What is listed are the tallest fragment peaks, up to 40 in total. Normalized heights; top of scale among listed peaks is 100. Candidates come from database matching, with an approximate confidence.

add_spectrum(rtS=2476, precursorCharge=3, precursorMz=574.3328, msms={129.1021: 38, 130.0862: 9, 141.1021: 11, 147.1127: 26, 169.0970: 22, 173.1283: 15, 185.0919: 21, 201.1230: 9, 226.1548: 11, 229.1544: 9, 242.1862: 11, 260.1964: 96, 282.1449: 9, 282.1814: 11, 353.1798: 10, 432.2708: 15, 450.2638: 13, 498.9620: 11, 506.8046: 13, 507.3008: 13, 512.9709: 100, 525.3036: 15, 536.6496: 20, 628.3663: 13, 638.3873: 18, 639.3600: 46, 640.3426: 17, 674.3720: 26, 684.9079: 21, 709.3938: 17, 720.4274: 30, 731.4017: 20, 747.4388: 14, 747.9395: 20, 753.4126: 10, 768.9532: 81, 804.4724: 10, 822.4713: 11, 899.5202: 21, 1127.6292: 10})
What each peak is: 147.1127 y1 +K; 260.1964 y2 +L; 674.3720 y6; 899.5202 y8 +PK; 450.2638 y8^2; 506.8046 y9^2 +L; 1127.6292 y10 +D; 628.3663 y11^2 +K; 684.9079 y12^2 +L; 720.4274 y13^2 +A; 768.9532 y14^2 +P; 512.9709 y14^3; 804.4724 y15^2 +A; 536.6496 y15^3; 185.0919 b2 +[+42.0106]-AA; 282.1449 b3 +P; 353.1798 b4 +A; 709.3938 b7 +LKD; 822.4713 b8 +L; 731.4017 b14^2; 129.1021 y1-H2O; 130.0862 y1-NH3; 242.1862 y2-H2O; 141.1021 internal-AP-CO; 169.0970 internal-AP; 226.1548 internal-PK; 282.1814 internal-PAL; 525.3036 internal-PALKD; 638.3873 internal-PALKDL
Candidate sequences:
1) [+42.0106]-AAPALKDLPKVAEDLK (confidence 0.99)
Formula: C78H133N19O24
Calculated monoisotopic mass: 1719.9771 Da
Precursor mass error: -0.3 ppm
Matched intensity: 80%
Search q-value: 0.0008
Protein: Thymosin beta-like (LOC103524327, A0A1S3DTB0)
Organism: Diaphorina citri
Neutral mass: 1719.977 Da
Order not fixed by the main ion series: P9-K10, V11-D14

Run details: The sample was obtained from Diaphorina citri. Proteolytic digestion was not part of the sample preparation. The instrument used was Orbitrap Fusion Lumos.